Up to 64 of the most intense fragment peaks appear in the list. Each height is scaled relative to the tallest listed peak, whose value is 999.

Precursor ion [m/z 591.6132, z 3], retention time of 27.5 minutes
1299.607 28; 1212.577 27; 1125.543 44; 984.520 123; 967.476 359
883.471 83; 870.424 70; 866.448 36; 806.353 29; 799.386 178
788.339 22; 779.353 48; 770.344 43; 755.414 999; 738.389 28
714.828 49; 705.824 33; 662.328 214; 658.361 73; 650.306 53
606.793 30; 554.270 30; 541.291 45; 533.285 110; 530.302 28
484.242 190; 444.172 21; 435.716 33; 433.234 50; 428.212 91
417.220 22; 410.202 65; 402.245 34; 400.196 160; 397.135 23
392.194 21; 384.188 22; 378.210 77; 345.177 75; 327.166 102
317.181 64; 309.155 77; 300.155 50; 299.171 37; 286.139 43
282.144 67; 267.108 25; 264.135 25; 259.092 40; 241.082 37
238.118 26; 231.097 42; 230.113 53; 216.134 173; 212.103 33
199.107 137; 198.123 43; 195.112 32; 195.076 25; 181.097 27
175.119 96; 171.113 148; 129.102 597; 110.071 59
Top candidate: SKEESSGTPAHQ[+0.9840]MNLR
Probability: 0.99
Alternatives: none
Monoisotopic mass: 1771.8159 Da; Precursor error: +1.0 ppm; Intensity explained: 47%; Bond coverage: 12 of 15; Protein match: Fermitin family homolog 2 (FERMT2, Q96AC1); Residues: 409-424; Species: Homo sapiens; Precursor neutral mass: 1771.818 Da; Order not fixed by the main ion series: S1-K2, G7-T8, N14-L15
Ion assignments: 110.071 Imm-H, 175.119 y1, 198.123 b2-18, 199.107 b2-17, 216.134 b2, 231.097 EE-28 internal, 241.082 EE-18 internal, 259.092 EE internal, 267.108 HQ[+0.9840] internal, 317.181 a3, 327.166 b3-18, 345.177 b3, 400.196 y6^2, 402.245 y3, 435.716 y7^2, 484.242 y8^2, 533.285 y4, 554.270 y10-18^2, 606.793 y11^2, 650.306 y12^2, 662.328 y5, 705.824 y13-18^2, 714.828 y13^2, 770.344 y14-18^2, 779.353 y14^2, 788.339 b8-18, 799.386 y6, 806.353 b8, 870.424 y7, 967.476 y8, 1125.543 y10, 1212.577 y11, 1299.607 y12

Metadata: The sample comes from Homo sapiens. Sample details: clinical group: histologically normal; time: adult; material: gallbladder; extract: basic reversed-phase peptide fractionation; method: basic reversed-phase fractionation, LTQ Orbitrap Elite; fraction: 17. Proteolysis was carried out with trypsin. The fragmentation method was HCD.